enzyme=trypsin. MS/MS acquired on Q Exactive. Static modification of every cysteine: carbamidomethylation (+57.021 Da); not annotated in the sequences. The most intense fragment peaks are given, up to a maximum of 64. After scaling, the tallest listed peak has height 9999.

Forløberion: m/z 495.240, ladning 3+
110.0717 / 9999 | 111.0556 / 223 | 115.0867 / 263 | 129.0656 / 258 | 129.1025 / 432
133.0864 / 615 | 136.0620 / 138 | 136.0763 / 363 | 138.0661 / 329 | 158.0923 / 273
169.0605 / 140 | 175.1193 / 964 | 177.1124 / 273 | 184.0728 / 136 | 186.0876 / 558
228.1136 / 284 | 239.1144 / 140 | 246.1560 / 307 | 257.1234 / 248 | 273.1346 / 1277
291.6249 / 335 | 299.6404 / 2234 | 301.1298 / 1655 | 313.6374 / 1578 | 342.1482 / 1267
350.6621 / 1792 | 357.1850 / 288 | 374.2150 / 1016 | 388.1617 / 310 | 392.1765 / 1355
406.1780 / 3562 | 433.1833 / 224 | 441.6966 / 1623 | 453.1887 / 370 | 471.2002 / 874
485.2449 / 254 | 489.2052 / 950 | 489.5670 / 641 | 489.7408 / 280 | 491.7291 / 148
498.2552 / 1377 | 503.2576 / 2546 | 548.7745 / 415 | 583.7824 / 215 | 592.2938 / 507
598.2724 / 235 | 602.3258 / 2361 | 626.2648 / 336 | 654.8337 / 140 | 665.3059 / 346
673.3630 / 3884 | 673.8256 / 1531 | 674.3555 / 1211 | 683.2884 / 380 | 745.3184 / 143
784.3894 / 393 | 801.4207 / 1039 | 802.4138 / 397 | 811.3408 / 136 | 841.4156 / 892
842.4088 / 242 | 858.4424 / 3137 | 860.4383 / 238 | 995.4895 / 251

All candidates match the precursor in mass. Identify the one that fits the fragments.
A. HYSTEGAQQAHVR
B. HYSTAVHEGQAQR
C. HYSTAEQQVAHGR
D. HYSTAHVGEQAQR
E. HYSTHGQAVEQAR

The answer is E.

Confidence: very high
Explained peaks:
y1 175.1193
y2 246.1560
y3 374.2150
y4 503.2576
y5 602.3258
y6 673.3630
y7 801.4207
y8 858.4424
y9²⁺ 498.2552
y10²⁺ 548.7745
y11²⁺ 592.2938
y12²⁺ 673.8256
b2 301.1298
b3 388.1617
b4 489.2052
b5 626.2648
b5²⁺ 313.6374
b6 683.2884
b6²⁺ 342.1482
b7 811.3408
b7²⁺ 406.1780
b8²⁺ 441.6966
y1-NH3 158.0923
y3-NH3 357.1850
y4-H2O 485.2449
y7-NH3 784.3894
y8-NH3 841.4156
y9-NH3²⁺ 489.7408
y11-NH3²⁺ 583.7824
y12-NH3²⁺ 665.3059
b4-H2O 471.2002
b8-NH3²⁺ 433.1833
a2 273.1346
a5 598.2724
p-NH3³⁺ 489.5670
internal GQ 186.0876
internal TH 239.1144
internal GQA 257.1234
imm H 110.0717
imm Y 136.0763